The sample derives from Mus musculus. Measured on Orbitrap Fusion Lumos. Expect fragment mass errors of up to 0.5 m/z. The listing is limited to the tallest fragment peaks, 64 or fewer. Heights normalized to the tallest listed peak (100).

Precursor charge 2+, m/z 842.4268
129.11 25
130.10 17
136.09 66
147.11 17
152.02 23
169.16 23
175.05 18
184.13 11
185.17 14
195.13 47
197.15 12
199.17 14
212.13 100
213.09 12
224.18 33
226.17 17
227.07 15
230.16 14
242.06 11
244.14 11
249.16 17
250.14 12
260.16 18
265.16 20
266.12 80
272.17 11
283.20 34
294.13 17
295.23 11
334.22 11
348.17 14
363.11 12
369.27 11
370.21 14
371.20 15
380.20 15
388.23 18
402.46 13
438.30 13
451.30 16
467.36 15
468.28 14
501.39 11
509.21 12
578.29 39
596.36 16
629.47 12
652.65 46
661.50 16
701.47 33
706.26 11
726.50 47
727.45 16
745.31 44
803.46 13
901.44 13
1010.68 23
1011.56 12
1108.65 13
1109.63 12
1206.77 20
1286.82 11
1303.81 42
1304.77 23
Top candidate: NPAPPVGSAS(+79.97)PQLQIK (very likely, 85%) or NPAPPVGS(+79.97)ASPQLQIK (long shot, 10%)
The site of the modification is ambiguous.
Modifications: phosphorylation on S10
Molecular formula: C71H119N20O25P
Calculated mass: 1682.8393 Da
Precursor error: -0.1 ppm
Share of listed intensity explained: 49%
Bond coverage: 10 of 15
Protein match: MICAL-like protein 1 (Micall1, Q8BGT6)
Position in protein: 619-634
Taxon: Mus musculus
Fragment assignments (top candidate):
129.11 25 y1-18
130.10 17 n/a
136.09 66 n/a
147.11 17 y1
152.02 23 n/a
169.16 23 n/a
175.05 18 n/a
184.13 11 a2
185.17 14 n/a
195.13 47 b2-17
197.15 12 n/a
199.17 14 n/a
212.13 100 b2
213.09 12 n/a
224.18 33 n/a
226.17 17 n/a
227.07 15 n/a
230.16 14 n/a
242.06 11 n/a
244.14 11 n/a
249.16 17 n/a
250.14 12 n/a
260.16 18 y2
265.16 20 b3-18
266.12 80 b3-17
272.17 11 n/a
283.20 34 b3
294.13 17 n/a
295.23 11 n/a
334.22 11 n/a
348.17 14 n/a
363.11 12 b4-17
369.27 11 n/a
370.21 14 y3-18
371.20 15 n/a
380.20 15 b4
388.23 18 y3
402.46 13 n/a
438.30 13 n/a
451.30 16 n/a
467.36 15 n/a
468.28 14 n/a
501.39 11 y4
509.21 12 n/a
578.29 39 n/a
596.36 16 n/a
629.47 12 y5
652.65 46 y13-98^2+ or y12^2+
661.50 16 n/a
701.47 33 y13^2+
706.26 11 n/a
726.50 47 y6
727.45 16 y6 13C
745.31 44 n/a
803.46 13 n/a
901.44 13 n/a
1010.68 23 y10-98
1011.56 12 y10-98 13C
1108.65 13 y10
1109.63 12 n/a
1206.77 20 y12-98
1286.82 11 n/a
1303.81 42 y13-98
1304.77 23 n/a